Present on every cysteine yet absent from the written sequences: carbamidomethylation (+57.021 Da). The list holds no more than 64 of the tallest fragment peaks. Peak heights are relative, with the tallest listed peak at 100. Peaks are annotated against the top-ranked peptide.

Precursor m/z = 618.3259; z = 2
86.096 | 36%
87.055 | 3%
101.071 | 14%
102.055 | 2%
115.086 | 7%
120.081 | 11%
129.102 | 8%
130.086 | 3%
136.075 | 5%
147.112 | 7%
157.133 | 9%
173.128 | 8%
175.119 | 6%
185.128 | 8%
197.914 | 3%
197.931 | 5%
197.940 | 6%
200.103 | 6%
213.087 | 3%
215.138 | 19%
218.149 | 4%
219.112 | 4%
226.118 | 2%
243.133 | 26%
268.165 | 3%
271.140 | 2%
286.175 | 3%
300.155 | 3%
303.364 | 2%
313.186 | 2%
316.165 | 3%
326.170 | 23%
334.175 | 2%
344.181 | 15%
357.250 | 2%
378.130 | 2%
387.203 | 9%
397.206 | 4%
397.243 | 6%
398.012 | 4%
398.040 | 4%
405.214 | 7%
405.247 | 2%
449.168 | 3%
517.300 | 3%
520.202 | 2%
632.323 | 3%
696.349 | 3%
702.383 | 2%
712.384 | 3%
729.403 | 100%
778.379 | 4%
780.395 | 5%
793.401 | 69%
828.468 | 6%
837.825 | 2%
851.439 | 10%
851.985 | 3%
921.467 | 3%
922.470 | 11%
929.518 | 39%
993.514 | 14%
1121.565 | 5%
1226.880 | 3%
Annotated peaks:
* 175.119 = y1
* 696.349 = y5
* 793.401 = y6
* 397.206 = y6^2+
* 993.514 = y8
* 243.133 = b2
* 344.181 = b3
* 729.403 = y6-CH4SO
* 828.468 = y7-CH4SO
* 929.518 = y8-CH4SO
* 326.170 = b3-H2O
* 215.138 = a2
* 86.096 = immonium L/I
* 101.071 = immonium Q
* 102.055 = immonium E
* 120.081 = immonium F
Candidates, best first:
1. IETVPQM[Oxidation]FVR: very high, 98%
Modified residues: oxidation on M7 | Calculated monoisotopic mass: 1234.6380 Da | Explained intensity: 66% | Stretches of unproven order: I1-E2, Q6-V9
Likely also present: LAQAAFDDAIAK (2+), giving y1 147.112, b2 185.128, y2 218.149, b3 313.186, y5 517.300, y6 632.323, y9 921.467

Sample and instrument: Sampled organism(s): Schistosoma mansoni. Sample details: material: esophageal fragment of adult worm; time: adult, 45 days after mouse infection. Digestion enzyme: trypsin. Instrument for these spectra: Q Exactive HF.